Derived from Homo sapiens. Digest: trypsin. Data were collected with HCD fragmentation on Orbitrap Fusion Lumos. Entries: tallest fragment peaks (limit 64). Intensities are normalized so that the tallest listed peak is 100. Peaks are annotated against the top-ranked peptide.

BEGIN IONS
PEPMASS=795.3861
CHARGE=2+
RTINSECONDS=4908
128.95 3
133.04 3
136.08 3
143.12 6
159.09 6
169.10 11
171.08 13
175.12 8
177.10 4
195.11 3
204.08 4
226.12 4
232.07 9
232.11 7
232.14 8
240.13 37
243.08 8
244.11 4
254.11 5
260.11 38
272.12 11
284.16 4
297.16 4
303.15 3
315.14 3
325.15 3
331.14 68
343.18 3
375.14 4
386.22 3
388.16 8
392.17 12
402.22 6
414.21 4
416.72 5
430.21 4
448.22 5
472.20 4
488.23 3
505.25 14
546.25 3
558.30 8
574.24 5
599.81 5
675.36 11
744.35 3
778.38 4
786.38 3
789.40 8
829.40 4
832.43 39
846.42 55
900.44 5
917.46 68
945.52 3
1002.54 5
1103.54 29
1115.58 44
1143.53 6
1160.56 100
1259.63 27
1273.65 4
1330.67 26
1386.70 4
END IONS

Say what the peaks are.
immonium C(cam) (133.04) | immonium W (159.09) | y(1)+ (175.12) | internal C[+57.0215]A-CO (204.08) | internal C[+57.0215]A (232.07) | a(2)+ (232.11) | y(2)+ (232.14) | internal GW (244.11) | b(2)+ (260.11) | a(3)+ (303.15) | internal GWA (315.14) | b(3)+ (331.14) | internal VGW (343.18) | y(3)-NH3+ (375.14) | internal C[+57.0215]AVG (388.16) | y(3)+ (392.17) | a(4)+ (402.22) | internal AVGW (414.21) | b(4)+ (430.21) | y(4)-NH3+ (488.23) | y(4)+ (505.25) | y(6)+ (675.36) | b(7)+ (744.35) | precursor-H2O++ (786.38) | y(7)+ (789.40) | y(8)-NH3+ (829.40) | y(8)+ (846.42) | y(9)-NH3+ (900.44) | y(9)+ (917.46) | y(10)+ (1103.54) | y(11)-NH3+ (1143.53) | y(11)+ (1160.56) | y(12)+ (1259.63) | y(13)+ (1330.67)

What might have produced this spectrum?
1. VC[+57.0215]AVGWAGNGILC[+57.0215]GR: confident

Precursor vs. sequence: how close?
The calculated m/z equals 795.3874; accordingly, the error equals -1.6 ppm.

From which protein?
Cartilage oligomeric matrix protein (COMP, P49747), residues 254 to 268.